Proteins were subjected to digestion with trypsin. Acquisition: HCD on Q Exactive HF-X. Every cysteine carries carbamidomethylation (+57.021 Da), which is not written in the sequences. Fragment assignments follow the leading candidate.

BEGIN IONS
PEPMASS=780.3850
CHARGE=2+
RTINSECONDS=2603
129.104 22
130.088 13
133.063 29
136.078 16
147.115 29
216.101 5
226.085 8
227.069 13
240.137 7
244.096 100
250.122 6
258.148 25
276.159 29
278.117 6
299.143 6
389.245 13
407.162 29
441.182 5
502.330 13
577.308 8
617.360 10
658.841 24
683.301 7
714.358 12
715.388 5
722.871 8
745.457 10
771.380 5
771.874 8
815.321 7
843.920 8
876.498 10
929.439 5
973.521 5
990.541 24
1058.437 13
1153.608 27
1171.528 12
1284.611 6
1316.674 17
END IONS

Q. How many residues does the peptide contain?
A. 12 amino acid residues.

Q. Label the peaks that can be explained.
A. 147.115 y1 | 276.159 y2 | 389.245 y3 | 502.330 y4 | 617.360 y5 | 745.457 y6 | 876.498 y7 | 990.541 y8 | 1153.608 y9 | 577.308 y9^2 | 1316.674 y10 | 658.841 y10^2 | 722.871 y11^2 | 244.096 b2 | 407.162 b3 | 815.321 b6 | 1058.437 b8 | 1171.528 b9 | 1284.611 b10 | 129.104 y1-H2O | 130.088 y1-NH3 | 258.148 y2-H2O | 973.521 y8-NH3 | 714.358 y11-NH3^2 | 226.085 b2-H2O | 227.069 b2-NH3 | 216.101 a2 | 771.380 p-H2O^2 | 771.874 p-NH3^2 | 250.122 internal YN-CO | 278.117 internal YN | 441.182 internal YYN | 136.078 imm(Y)

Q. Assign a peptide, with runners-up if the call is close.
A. DQYYNMKDIIEK
Estimated probability: 0.99
Other candidates: -

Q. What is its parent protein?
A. Peptidase T (pepT, A0A2R8A0R2, Carnobacterium divergens), residues 319 to 330 (other genes whose proteins hold it: 1).

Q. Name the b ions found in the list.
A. b2, b3, b6, b8, b9 and b10.